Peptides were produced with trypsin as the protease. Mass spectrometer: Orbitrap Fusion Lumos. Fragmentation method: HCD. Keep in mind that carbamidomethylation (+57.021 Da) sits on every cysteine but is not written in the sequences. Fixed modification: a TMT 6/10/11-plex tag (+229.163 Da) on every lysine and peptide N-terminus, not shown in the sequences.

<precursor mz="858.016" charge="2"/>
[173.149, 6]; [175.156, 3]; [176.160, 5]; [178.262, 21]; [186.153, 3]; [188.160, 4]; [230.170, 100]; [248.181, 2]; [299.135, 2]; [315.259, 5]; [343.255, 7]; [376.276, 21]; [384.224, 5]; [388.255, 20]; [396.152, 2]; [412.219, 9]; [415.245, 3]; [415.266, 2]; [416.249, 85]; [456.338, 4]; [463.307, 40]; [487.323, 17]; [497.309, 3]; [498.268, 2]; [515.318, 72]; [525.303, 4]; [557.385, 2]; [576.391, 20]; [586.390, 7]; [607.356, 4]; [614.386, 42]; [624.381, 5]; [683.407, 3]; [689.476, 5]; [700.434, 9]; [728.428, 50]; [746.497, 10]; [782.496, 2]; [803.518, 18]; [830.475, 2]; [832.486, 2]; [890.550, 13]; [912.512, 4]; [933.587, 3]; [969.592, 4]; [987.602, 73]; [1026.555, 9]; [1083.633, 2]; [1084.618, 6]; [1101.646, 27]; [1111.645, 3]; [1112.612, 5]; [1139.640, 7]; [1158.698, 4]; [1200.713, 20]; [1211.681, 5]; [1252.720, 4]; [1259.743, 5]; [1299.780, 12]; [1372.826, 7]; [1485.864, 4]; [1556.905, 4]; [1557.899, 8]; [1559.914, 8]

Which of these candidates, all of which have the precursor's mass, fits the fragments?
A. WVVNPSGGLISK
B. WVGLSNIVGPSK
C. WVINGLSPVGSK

Final answer: A, WVVNPSGGLISK.

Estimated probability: 0.99
Peak identities:
y1: 376.276
y2: 463.307
y3: 576.391
y4: 689.476
y5: 746.497
y6: 803.518
y7: 890.550
y8: 987.602
y9: 1101.646
y10: 1200.713
y11: 1299.780
b1: 416.249
b2: 515.318
b3: 614.386
b4: 728.428
b6: 912.512
b8: 1026.555
b9: 1139.640
b10: 1252.720
y8-H2O: 969.592
y9-H2O: 1083.633
y9-NH3: 1084.618
b2-H2O: 497.309
a1: 388.255
a2: 487.323
a3: 586.390
a4: 700.434
a9: 1111.645
int. NPS: 299.135
int. PSGGL: 412.219
int. PSGGLI: 525.303
intact tag: 230.170